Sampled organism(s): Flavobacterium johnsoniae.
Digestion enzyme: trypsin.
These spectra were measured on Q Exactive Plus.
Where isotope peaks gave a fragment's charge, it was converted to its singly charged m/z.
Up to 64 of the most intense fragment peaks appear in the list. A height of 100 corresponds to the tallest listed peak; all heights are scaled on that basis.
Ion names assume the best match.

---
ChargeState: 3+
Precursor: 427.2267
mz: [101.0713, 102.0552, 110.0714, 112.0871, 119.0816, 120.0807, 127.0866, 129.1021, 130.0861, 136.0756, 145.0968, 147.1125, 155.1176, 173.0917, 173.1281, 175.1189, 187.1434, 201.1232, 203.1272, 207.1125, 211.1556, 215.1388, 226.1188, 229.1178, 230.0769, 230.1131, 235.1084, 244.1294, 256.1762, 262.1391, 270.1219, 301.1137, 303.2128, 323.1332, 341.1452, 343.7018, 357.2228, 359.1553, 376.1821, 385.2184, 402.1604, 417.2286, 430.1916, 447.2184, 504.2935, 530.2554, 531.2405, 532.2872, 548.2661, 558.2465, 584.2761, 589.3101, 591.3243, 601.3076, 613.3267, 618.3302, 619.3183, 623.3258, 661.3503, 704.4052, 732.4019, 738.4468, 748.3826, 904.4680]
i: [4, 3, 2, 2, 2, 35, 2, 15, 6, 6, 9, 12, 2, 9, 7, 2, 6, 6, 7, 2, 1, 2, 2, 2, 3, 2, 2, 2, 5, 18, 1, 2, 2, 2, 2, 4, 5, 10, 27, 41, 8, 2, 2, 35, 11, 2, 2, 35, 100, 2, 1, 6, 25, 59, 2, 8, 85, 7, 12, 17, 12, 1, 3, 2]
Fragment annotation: y1 +K = 147.11, y2 +D = 262.14, y3 +N = 376.18, y4 +A = 447.22, y5 +T = 548.27, y6 +I = 661.35, y7 +S = 748.38, b2 +RV = 256.18, b3 +E = 385.22, b4 +F = 532.29, b5 +S = 619.32, b6 +I = 732.40, b7^2+ +T = 417.23, y1-H2O = 129.10, y1-NH3 = 130.09, y2-H2O = 244.13, y3-NH3 = 359.16, y4-NH3 = 430.19, y5-H2O = 530.26, y5-NH3 = 531.24, b2-NH3^2+ = 120.08, b5-H2O = 601.31, a3 = 357.22, a4 = 504.29, a5 = 591.32, a6 = 704.41, internal-TA-CO = 145.10, internal-TA = 173.09, internal-SI-CO = 173.13, internal-IT-CO = 187.14, internal-SI = 201.12, internal-FS-CO = 207.11, internal-IT = 215.14, internal-VE = 229.12, internal-ND = 230.08, internal-FS = 235.11, internal-AND = 301.11, internal-TAND = 402.16, immonium E = 102.06, immonium R-NH3 = 112.09
Assignment: RVEFSITANDK
Chance of being right: 99%
Share of listed intensity explained: 90% | Bonds covered: 9 of 10 | Observed mass: 1278.658 Da | Residues whose order the peaks leave open: R1-V2